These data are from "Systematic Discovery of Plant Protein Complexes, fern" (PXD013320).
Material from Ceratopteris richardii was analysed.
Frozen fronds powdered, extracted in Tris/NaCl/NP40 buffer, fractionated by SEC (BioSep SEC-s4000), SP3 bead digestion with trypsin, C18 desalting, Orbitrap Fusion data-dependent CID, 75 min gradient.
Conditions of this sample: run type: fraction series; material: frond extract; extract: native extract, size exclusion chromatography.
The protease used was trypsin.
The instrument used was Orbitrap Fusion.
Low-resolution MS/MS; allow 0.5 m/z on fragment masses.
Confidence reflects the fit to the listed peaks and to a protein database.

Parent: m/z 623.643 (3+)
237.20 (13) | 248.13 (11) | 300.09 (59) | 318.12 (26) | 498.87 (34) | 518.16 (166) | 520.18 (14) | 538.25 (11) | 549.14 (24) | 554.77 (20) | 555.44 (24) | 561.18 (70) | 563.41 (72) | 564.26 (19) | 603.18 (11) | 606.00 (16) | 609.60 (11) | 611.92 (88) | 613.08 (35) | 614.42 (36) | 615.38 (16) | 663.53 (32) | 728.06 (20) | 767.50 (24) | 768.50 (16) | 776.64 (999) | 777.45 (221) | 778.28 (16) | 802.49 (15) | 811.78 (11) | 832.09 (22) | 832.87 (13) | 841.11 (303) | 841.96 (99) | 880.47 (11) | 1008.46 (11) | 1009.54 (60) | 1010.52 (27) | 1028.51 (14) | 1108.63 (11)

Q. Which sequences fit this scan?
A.
#1 STEPETVEEPAKPPETK (99%)

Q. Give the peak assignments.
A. 300.09 b3-H2O | 318.12 b3 | 498.87 y9^2+ | 518.16 y14^3+ | 561.18 y15^3+ | 563.41 y10^2+ | 663.53 y12^2+ | 728.06 y13^2+ | 767.50 y14-H2O^2+ | 776.64 y14^2+ | 832.09 y15-H2O^2+ | 841.11 y15^2+

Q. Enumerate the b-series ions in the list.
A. b3.